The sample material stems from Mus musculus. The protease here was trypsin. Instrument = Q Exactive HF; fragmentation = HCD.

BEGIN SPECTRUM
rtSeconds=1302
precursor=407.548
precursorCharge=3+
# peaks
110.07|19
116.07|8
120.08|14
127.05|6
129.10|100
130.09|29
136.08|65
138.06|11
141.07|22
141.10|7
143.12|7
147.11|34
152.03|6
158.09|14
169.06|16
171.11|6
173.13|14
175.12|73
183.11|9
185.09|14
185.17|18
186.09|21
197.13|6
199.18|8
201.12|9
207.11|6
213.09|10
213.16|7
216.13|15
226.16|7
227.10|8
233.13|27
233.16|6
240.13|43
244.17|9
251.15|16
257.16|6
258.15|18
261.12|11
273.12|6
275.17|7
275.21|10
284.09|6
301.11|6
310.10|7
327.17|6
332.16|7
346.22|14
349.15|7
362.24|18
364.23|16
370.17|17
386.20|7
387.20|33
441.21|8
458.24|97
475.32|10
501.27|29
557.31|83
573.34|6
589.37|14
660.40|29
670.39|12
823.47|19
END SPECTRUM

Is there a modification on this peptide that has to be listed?
No, nothing to report.

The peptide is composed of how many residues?
11 residues in total.

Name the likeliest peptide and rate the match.
#1 ANDPYANLSKK (prob. 99%)

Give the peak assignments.
129.10 is y1-H2O; 130.09 is y1-NH3; 136.08 is imm Y; 147.11 is y1; 158.09 is a2; 169.06 is b2-NH3; 186.09 is b2; 273.12 is a3; 275.21 is y2; 284.09 is b3-NH3; 301.11 is b3; 332.16 is internal-PYA; 349.15 is internal-YAN; 362.24 is y3; 386.20 is internal-ANLS; 475.32 is y4; 589.37 is y5; 660.40 is y6; 823.47 is y7